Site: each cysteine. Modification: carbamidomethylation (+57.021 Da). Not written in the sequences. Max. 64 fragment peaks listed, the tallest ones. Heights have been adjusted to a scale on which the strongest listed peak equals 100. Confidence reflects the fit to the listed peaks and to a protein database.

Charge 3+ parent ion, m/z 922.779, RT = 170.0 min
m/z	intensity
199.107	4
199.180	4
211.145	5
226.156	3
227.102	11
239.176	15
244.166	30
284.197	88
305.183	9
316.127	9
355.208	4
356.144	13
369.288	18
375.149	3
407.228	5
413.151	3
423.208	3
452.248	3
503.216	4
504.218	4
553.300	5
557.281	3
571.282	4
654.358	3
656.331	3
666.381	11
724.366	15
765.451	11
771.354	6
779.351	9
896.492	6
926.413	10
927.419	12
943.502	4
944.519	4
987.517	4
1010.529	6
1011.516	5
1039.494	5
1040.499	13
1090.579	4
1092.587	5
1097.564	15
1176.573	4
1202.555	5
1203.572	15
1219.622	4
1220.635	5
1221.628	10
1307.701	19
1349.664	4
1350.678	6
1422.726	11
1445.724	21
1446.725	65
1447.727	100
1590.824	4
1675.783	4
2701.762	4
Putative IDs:
- WENPLMGWASTADPLSNMVLTFSAK, 99%
PTMs: none
Theoretical neutral mass: 2765.3193 Da
Intensity explained: 17%
Cleavages seen: 12 of 24
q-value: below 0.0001
Protein match: NADH dehydrogenase [ubiquinone] iron-sulfur protein 4, mitochondrial (Ndufs4, Q9CXZ1)
Protein positions: 107-131
Organism: Mus musculus
Measured neutral mass: 2765.315 Da
Residues whose order the peaks leave open: W1-E2, N3-M6, G7-A12, P14-L15, S23-K25
Assigned peaks:
y3 305.183
y4 452.248
y5 553.300
y6 666.381
y7 765.451
y8 896.492
y9 1010.529
y10 1097.564
y12 1307.701
y12++ 654.358
y13 1422.726
b2 316.127
b6 771.354
b3-NH3 413.151

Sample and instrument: The sample was sourced from Mus musculus. The sample: material: inferior vena cava tissue; time: postoperative day 7. The protease used was trypsin. The mass spectrometer was Q Exactive HF.